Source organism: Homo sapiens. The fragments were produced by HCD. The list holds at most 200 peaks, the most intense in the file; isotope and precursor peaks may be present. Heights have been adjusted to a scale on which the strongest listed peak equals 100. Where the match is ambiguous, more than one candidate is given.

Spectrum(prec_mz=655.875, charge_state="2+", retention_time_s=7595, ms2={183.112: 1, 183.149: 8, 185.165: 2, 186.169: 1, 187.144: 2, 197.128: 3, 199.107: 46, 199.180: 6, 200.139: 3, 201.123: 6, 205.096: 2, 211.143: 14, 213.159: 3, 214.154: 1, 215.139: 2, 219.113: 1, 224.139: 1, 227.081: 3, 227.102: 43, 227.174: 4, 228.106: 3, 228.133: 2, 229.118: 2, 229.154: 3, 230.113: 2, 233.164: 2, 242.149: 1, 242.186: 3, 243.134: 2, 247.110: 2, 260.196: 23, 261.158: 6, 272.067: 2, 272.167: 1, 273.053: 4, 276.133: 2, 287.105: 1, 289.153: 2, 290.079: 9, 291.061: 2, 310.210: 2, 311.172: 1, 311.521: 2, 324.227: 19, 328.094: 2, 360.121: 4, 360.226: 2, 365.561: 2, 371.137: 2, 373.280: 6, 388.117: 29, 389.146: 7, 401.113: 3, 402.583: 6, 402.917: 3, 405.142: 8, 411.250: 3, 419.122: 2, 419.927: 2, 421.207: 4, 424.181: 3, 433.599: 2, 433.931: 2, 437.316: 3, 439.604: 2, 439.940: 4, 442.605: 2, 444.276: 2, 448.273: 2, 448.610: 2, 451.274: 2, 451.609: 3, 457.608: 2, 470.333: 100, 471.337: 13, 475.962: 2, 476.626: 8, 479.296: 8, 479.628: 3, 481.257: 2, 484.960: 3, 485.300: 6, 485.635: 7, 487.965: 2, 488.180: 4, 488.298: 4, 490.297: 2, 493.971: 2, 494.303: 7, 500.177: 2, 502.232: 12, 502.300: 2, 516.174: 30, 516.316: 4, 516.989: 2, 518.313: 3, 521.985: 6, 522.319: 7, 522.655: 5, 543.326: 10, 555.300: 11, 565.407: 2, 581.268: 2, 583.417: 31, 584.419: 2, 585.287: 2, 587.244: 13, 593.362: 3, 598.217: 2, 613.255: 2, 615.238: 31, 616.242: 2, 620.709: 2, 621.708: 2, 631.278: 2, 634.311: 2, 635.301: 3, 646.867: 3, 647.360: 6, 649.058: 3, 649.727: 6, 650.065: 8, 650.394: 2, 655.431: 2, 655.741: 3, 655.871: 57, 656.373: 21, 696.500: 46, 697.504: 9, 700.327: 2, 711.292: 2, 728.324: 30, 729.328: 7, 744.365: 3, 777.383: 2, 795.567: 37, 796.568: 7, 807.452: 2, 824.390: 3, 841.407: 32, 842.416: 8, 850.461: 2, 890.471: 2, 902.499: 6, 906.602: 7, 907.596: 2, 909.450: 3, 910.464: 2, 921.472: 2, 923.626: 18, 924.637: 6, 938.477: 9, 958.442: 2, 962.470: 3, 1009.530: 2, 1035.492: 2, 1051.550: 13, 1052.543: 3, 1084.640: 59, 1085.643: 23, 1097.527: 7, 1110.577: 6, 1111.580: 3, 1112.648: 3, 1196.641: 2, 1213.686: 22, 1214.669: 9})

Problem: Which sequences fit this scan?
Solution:
  PEC[Carbamidomethyl]Q[Deamidated]VILPLLK	0.99

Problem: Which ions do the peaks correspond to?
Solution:
y4	470.333
y9	1084.640
parent(2+)	655.871
a2	199.107
y6	696.500
b2	227.102
y7	795.567
b7	841.407
y5	583.417
b5	615.238
b6	728.324
b4	516.174
y2	260.196
y9+i	1085.643
y10	1213.686
parent(2+)+i	656.373
int(ILP)	324.227
int(LP)	211.143
y4+i	471.337
a5	587.244
b9	1051.550
int(C[Carbamidomethyl]Q[Deamidated]VI)	502.232
y6+i	697.504
int(EC[Carbamidomethyl])	290.079
int(LP-CO)	183.149
b7+i	842.416
int(C[Carbamidomethyl]Q[Deamidated]V)	389.146
y7+i	796.568
b6+i	729.328
int(Q[Deamidated]V-CO)	201.123
parent-NH3(2+)	647.360
int(IL-CO)	199.180
y3	373.280
int(IL)	227.174
a4	488.180
y2-H2O	242.186
b2+i	228.106
int(VI)	213.159
parent-H2O(2+)	646.867
int(EC[Carbamidomethyl]Q[Deamidated]-H2O)	401.113
b7-NH3	824.390
int(VI-CO)	185.165
int(EC[Carbamidomethyl]-H2O)	272.067
int(EC[Carbamidomethyl]Q[Deamidated])	419.122
b5-NH3	598.217
a6	700.327
y5+i	584.419
b5+i	616.242
int(Q[Deamidated]V)	229.118